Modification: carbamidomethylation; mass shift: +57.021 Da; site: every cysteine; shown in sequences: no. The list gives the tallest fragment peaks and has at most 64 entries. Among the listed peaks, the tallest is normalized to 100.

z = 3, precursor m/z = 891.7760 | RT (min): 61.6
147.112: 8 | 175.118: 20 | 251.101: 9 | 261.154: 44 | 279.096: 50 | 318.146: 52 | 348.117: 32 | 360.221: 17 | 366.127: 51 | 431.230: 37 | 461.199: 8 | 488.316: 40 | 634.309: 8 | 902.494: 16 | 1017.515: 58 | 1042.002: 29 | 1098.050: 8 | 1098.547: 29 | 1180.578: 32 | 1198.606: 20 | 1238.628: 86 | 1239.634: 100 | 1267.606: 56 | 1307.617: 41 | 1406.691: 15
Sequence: YDSILGRFPEEVSYDDDAIKVGGK
Probability: 99%
Mods: none; Mass error: +3.4 ppm; Bond coverage: 12 of 23; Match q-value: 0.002; Observed mass: 2672.306 Da
Fragment ions: 147.112 y1; 251.101 a2; 261.154 y3; 279.096 b2; 348.117 b3-H2O; 360.221 y4; 366.127 b3; 461.199 b4-H2O; 488.316 y5; 634.309 y12²⁺; 902.494 y9; 1017.515 y10; 1098.050 y20²⁺; 1180.578 y11; 1267.606 y12; 1307.617 b11; 1406.691 b12

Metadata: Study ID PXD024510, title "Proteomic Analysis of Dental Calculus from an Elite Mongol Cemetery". Experimental condition: organism: Homo sapiens; material: dental calculus (archaeological); extract: SP3 protein extraction, trypsin digest. Protein cleavage by trypsin. MS/MS acquired on Q Exactive.